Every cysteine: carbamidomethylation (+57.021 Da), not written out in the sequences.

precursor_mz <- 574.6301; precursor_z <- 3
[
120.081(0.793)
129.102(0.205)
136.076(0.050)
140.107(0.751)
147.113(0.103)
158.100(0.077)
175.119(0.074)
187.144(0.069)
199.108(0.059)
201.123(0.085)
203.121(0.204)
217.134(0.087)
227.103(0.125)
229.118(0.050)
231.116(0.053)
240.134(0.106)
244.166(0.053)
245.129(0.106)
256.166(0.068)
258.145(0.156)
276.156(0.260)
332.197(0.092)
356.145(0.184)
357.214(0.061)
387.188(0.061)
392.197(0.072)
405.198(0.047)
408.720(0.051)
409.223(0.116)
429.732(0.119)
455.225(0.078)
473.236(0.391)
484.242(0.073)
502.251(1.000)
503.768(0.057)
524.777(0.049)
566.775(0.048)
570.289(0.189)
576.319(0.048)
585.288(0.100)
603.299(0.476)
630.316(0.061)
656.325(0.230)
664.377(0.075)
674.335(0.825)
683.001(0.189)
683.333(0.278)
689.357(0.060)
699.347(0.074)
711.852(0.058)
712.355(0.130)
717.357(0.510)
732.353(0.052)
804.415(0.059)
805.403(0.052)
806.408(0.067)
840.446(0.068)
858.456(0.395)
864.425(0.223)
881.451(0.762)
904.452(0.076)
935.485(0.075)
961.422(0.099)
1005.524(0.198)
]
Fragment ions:
mz,ion
147.113,y1
276.156,y2
405.198,y3
502.251,y4
603.299,y5
674.335,y6
858.456,y7
429.732,y7(2+)
1005.524,y8
473.236,b4
570.289,b5
717.357,b6
864.425,b7
524.777,b8(2+)
129.102,y1-H2O
258.145,y2-H2O
387.188,y3-H2O
484.242,y4-H2O
585.288,y5-H2O
656.325,y6-H2O
840.446,y7-H2O
240.134,b2-NH3
120.081,b2-H2O(2+)
455.225,b4-H2O
699.347,b6-H2O
689.357,a6
199.108,internal-TP
217.134,internal-PF-CO
227.103,internal-EP
245.129,internal-PF
256.166,internal-K[Propionyl]A
332.197,internal-FK[Propionyl]
356.145,internal-PEE
357.214,internal-K[Propionyl]AT
392.197,internal-PFF
576.319,internal-PFFK[Propionyl]
Match: KQSEPFFK[Propionyl]ATPEEK
Assignment confidence: fairly high, 90%
Modified residues: propionylation on K8
Calculated monoisotopic mass: 1720.8672 Da
Precursor error: +0.7 ppm
Backbone bonds with an ion: 10 of 13
Protein: Glucose-6-phosphate 1-dehydrogenase (G6PD, P11413)
Position in protein: 82-95
Organism: Homo sapiens
Measured neutral mass: 1720.868 Da
Stretches of unproven order: K1-E4

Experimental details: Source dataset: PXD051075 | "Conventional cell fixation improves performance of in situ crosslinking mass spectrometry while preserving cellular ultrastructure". Species listed for the study: Escherichia coli and Homo sapiens. The sample: strain: A549; material: cells; treatment: no fixation; dose: 1 mM labeling reagent; time: 30 min labeling; medium: Ham's F-12K with 10% FBS. Digestion protease: trypsin. Setup: Orbitrap Eclipse, HCD.